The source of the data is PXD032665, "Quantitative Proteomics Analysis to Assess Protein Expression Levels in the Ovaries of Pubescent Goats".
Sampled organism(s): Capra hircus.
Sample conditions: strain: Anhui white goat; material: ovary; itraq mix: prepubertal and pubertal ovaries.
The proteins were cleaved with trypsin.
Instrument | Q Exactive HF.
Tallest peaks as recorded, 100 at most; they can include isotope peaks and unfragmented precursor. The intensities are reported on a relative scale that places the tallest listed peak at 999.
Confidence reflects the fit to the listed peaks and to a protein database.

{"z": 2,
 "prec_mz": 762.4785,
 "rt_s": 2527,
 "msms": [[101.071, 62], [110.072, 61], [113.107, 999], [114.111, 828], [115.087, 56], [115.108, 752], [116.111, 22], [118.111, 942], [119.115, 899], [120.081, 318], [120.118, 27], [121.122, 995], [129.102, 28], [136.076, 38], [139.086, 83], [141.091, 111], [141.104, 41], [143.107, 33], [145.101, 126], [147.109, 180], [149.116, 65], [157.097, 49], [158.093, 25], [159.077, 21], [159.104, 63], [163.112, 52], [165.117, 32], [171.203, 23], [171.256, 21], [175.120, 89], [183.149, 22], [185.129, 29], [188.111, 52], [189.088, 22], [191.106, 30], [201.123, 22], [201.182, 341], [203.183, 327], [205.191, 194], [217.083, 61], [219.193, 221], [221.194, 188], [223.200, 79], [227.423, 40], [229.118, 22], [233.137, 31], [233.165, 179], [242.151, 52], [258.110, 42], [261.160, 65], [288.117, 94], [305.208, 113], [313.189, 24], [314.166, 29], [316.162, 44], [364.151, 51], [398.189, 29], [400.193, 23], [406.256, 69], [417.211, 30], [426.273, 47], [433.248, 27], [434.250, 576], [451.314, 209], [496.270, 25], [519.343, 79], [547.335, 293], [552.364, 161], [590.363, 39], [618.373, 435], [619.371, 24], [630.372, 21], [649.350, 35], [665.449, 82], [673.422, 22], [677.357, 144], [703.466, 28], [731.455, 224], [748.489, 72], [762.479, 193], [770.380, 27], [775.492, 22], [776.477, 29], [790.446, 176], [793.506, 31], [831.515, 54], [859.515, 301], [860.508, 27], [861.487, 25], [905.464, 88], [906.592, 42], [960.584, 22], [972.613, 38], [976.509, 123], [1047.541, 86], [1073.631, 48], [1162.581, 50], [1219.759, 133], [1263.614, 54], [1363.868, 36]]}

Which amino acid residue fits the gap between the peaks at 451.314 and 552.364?
It works out to 101.050, which fits threonine (T) (residue mass 101.048).

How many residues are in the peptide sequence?
The peptide is 8 residues long.

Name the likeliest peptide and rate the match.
{"[iTRAQ8plex]-ELALQITK[iTRAQ8plex]": "99%"}

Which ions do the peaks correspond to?
113.107: reporter ion
121.122: reporter ion
118.111: reporter ion
119.115: reporter ion
114.111: reporter ion
115.108: reporter ion
434.250: b1
618.373: b3
859.515: b5
547.335: b2
731.455: b4
451.314: y1
762.479: prec²⁺
552.364: y2
665.449: y3
519.343: a2
406.256: a1
101.071: imm(Q)
831.515: a5
1073.631: b7
906.592: y5
972.613: b6
793.506: y4
776.477: y4-NH3
703.466: a4
120.118: reporter ion
619.371: b3 13C
960.584: y6-NH3
775.492: y4-H2O
116.111: reporter ion

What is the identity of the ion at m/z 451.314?
Peak at m/z 451.314, assigned y1: the last residue (K), charge 1+.

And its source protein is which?
Probable ATP-dependent RNA helicase DDX46 (DDX46, A0A452G5M9), residues 456 to 463; the same sequence is also encoded elsewhere (other genes: 1).

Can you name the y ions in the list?
y1, y2, y3, y4 and y5.

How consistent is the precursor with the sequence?
The calculated m/z is 762.4845, so the error is -7.8 ppm.